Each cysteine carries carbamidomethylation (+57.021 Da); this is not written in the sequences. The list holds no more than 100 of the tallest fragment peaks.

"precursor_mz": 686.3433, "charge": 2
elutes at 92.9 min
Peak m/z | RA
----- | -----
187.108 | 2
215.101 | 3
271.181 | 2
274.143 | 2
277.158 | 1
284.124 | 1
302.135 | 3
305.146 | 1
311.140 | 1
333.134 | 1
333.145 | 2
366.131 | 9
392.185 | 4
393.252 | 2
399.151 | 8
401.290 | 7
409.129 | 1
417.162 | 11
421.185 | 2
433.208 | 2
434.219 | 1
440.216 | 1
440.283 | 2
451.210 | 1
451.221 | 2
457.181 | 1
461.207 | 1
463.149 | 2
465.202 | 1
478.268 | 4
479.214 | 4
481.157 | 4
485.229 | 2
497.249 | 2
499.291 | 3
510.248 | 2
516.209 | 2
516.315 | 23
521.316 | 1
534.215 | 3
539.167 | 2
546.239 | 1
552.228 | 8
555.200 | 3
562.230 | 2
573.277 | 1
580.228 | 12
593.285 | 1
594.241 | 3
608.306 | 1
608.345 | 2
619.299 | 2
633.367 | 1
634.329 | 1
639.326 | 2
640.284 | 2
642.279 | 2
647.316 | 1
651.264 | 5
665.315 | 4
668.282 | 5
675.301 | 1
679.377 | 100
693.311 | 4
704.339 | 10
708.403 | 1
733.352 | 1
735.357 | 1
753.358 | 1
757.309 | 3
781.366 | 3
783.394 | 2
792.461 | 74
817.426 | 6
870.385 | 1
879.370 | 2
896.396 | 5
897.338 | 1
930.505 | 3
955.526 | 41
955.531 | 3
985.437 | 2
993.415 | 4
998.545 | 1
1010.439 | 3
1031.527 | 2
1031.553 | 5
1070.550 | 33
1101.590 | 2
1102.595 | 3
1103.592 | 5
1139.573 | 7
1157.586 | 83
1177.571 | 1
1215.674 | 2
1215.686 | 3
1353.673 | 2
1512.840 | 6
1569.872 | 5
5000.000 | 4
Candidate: DVSDYLYDILR, 99%
PTMs: none
Monoisotopic mass: 1370.6718 Da
Precursor error: +0.2 ppm
Explained intensity: 72%
Bond coverage: 7 of 10
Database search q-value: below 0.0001
Measured neutral mass: 1370.672 Da
Matched peaks: 679.377: y5+; 1157.586: y9+; 792.461: y6+; 955.526: y7+; 1070.550: y8+; 516.315: y4+; 580.228: b5+; 417.162: b4+; 366.131: internal SDY; 552.228: a5+; 399.151: b4-H2O+; 1139.573: y9-H2O+; 401.290: y3+; 479.214: internal SDYL; 478.268: y7++; 693.311: b6+; 392.185: internal DYL; 665.315: a6+; 499.291: y4-NH3+; 215.101: b2+; 302.135: b3+; 187.108: a2+; 274.143: a3+; 465.202: internal VSDY; 284.124: b3-H2O+; 675.301: b6-H2O+; 440.216: internal YLY

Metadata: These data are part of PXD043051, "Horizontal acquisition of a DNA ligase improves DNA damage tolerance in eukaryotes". The biological source of the sample is Adineta vaga. Sample conditions: material: whole animal soluble protein extract. The proteins underwent trypsin digestion. Instrument: timsTOF Pro.